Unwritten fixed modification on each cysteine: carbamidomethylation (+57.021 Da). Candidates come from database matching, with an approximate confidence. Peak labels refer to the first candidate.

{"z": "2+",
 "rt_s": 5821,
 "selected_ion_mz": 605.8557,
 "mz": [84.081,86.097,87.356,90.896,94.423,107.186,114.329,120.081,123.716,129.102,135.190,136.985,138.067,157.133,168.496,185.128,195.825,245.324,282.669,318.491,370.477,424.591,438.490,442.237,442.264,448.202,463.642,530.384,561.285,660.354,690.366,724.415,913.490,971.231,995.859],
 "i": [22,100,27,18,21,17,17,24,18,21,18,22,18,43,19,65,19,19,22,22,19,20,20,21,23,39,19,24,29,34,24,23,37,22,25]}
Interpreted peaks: 448.202 y4, 561.285 y5 +L, 660.354 y6 +V, 913.490 y9 +PGV, 185.128 b2 +AL, 129.102 y1-H2O, 157.133 a2, 84.081 immonium K-NH3, 86.097 immonium L/I
Putative peptide: ALLPGVVLN(+0.98)GEK
How sure: likely, 80%
Precursor neutral mass: 1209.697 Da

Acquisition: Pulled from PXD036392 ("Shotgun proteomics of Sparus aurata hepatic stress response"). Sampled organism(s): Sparus aurata. The enzyme used for digestion was trypsin. Instrument | Q Exactive.